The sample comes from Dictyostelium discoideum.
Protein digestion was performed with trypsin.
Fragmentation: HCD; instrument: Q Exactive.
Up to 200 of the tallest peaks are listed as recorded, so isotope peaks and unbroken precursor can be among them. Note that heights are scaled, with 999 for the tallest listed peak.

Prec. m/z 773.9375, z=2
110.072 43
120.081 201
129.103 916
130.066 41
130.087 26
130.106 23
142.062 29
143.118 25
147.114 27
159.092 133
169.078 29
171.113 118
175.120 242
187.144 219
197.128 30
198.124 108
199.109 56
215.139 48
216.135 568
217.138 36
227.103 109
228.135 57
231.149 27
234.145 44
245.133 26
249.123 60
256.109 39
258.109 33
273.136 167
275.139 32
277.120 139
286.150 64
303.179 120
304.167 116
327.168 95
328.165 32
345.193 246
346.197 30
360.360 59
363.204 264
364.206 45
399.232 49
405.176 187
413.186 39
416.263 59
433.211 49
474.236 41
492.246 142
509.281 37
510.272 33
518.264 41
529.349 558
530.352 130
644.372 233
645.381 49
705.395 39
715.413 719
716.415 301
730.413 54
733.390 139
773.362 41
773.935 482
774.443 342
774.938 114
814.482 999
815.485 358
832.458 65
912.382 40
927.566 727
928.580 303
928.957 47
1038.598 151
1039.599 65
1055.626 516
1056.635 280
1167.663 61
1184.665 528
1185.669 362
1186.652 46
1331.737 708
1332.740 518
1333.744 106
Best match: SKFEQLVADLIQR
Chance of being right: 99%
Modified residues: none
Chemical formula: C69H115N19O21
Calculated mass: 1545.8515 Da
Intensity explained: 78%
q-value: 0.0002
Protein's organism: Dictyostelium discoideum
Precursor neutral mass: 1545.860 Da
Marked peaks: 120.08 (imm(F)), 143.12 (int. VA-CO), 171.11 (int. VA), 175.12 (y_1), 198.12 (b_2-H2O), 199.11 (b_2-NH3), 216.14 (b_2), 217.14 (b_2 isotope), 249.12 (int. FE-CO), 258.11 (int. EQ), 277.12 (int. FE), 286.15 (y_2-NH3), 303.18 (y_2), 345.19 (b_3-H2O), 346.20 (b_3-H2O isotope), 363.20 (b_3), 364.21 (b_3 isotope), 405.18 (int. FEQ), 416.26 (y_3), 474.24 (b_4-H2O), 492.25 (b_4), 518.26 (int. FEQL), 529.35 (y_4), 530.35 (y_4 isotope), 644.37 (y_5), 705.40 (a_6), 715.41 (y_6), 716.42 (y_6 isotope), 730.41 (y_12²⁺), 733.39 (b_6), 773.94 (precursor²⁺), 774.44 (precursor²⁺ isotope), 774.94 (precursor²⁺ 2nd isotope), 814.48 (y_7), 815.49 (y_7 isotope), 832.46 (b_7), 927.57 (y_8), 1038.60 (y_9-NH3), 1039.60 (y_9-NH3 isotope), 1055.63 (y_9), 1056.64 (y_9 isotope), 1184.67 (y_10), 1185.67 (y_10 isotope), 1331.74 (y_11), 1332.74 (y_11 isotope), 1333.74 (y_11 2nd isotope)